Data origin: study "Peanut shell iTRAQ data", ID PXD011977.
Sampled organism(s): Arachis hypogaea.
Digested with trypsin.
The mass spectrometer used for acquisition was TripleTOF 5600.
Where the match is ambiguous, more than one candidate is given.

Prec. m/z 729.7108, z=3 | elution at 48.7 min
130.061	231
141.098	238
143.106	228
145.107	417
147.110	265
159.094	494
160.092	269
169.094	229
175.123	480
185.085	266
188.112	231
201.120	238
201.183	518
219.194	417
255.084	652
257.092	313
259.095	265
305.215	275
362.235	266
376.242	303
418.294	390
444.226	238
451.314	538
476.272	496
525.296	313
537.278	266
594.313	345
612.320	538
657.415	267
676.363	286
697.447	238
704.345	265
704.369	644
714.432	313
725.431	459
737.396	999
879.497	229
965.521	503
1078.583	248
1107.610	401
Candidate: [iTRAQ8plex]-GYSIPASEIDLSLSQFR, 0.90
Elemental formula: C91[13C]7H155N24[15N]O31
Mass error: -19.2 ppm
Organism: Arachis hypogaea
Precursor neutral mass: 2186.111 Da
Residues whose order the peaks leave open: I4-E8, D10-L11, S12-L13, S14-R17
Fragment matches: 537.278: y4; 737.396: y6; 965.521: y8; 1078.583: y9; 362.235: b1; 525.296: b2; 612.320: b3; 594.313: b3-H2O; 305.215: whole tag